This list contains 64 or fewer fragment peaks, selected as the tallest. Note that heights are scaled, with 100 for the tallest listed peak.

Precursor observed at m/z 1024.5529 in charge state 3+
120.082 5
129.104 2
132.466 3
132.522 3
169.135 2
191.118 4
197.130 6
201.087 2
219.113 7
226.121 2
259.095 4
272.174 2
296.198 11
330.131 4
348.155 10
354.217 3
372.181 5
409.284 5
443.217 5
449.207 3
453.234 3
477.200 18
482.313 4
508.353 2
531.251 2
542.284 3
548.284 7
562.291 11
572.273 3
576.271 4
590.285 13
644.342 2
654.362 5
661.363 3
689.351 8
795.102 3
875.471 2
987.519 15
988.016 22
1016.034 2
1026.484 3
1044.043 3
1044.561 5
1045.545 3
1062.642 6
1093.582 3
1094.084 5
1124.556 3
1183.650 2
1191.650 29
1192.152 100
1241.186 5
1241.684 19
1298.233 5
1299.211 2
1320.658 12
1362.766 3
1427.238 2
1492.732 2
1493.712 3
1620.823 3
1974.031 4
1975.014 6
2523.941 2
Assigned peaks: 120.082 [imm F], 169.135 [internal VP-CO], 191.118 [a2+], 197.130 [internal VP], 201.087 [internal AE], 219.113 [b2+], 259.095 [internal EE], 272.174 [y2+], 296.198 [internal VPV], 330.131 [internal AEE], 348.155 [b3+], 372.181 [internal EEI], 409.284 [internal IVPV], 443.217 [internal AEEI], 449.207 [a4+], 477.200 [b4+], 531.251 [y4-NH3+], 548.284 [y4+], 562.291 [a5+], 572.273 [b5-H2O+], 590.285 [b5+], 661.363 [a6+], 689.351 [b6+], 988.016 [y17++], 1044.561 [y18++], 1094.084 [y19++], 1124.556 [y9+], 1183.650 [y21-NH3++], 1192.152 [y21++], 1241.684 [y22++], 1298.233 [y23++], 1320.658 [y11+], 1362.766 [y24++], 1427.238 [y25++], 1492.732 [y13+], 1620.823 [y14+], 1975.014 [y17+]
ID: FAEEIVPVVIPQ(deam)KKGDPVVFSQDEFPR [very likely, 90%]
Modifications: deamidation on Q12; Theoretical neutral mass: 3070.6015 Da; Precursor error: +11.5 ppm; Matched intensity: 73%; Bonds covered: 14 of 26; Species: Acididesulfobacillus acetoxydans; Observed mass: 3070.637 Da; Order taken from the database: F1-A2, P7-V8, P11-K13, G15-D16, P17-V18, V19-D23, E24-F25, P26-R27

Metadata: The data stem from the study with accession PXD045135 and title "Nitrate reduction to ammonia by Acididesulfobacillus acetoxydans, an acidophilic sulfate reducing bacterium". organism=Acididesulfobacillus acetoxydans. Experimental condition: strain: DSM 29876; material: cells; medium: anoxic basal medium with glycerol and yeast extract; time: mid-exponential phase; treatment: sulfate as electron acceptor (20 mM sulfate). Peptides were produced with trypsin as the protease. The mass spectrometer used was Orbitrap Exploris 480, with HCD as the fragmentation method.